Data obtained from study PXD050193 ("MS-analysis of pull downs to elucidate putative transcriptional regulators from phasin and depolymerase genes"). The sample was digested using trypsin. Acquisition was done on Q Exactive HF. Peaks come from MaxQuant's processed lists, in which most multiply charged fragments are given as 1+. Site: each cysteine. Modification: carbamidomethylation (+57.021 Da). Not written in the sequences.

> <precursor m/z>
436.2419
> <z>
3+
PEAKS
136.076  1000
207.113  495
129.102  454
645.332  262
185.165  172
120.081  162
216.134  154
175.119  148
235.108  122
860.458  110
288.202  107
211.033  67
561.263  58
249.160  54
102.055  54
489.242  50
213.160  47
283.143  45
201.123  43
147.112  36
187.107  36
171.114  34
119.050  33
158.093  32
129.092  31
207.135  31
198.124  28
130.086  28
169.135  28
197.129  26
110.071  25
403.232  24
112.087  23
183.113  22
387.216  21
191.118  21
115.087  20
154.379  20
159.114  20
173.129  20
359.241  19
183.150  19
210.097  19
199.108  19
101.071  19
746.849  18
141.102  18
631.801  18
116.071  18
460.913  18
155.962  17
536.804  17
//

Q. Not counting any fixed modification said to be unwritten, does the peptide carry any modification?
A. No reportable modification.

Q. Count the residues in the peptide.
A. It has 12 residues.

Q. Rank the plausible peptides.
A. {"AYLVSKGVEANR": "high, 99%"}

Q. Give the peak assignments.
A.
m/z 102.055: immonium E
m/z 112.087: immonium R-NH3
m/z 136.076: immonium Y
m/z 158.093: y1-NH3
m/z 159.114: VS-CO internal
m/z 175.119: y1
m/z 185.165: LV-CO internal
m/z 187.107: VS internal
m/z 198.124: SK-H2O internal
m/z 207.113: a2
m/z 213.160: LV internal
m/z 216.134: SK internal
m/z 235.108: b2
m/z 387.216: y7 2+
m/z 489.242: y4
m/z 536.804: y10 2+
m/z 645.332: y6
m/z 860.458: y8

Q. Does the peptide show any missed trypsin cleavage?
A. 1, C-terminal to K6.

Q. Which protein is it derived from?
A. OmpA family protein (H16_A0788, Q0KDI6), residues 160 to 171.

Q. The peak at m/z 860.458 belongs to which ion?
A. m/z 860.458 represents y8, namely the last 8 residues (SKGVEANR), charge 1+.

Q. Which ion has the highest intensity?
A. For m/z 136.076, the assignment is immonium Y: the immonium ion of tyrosine.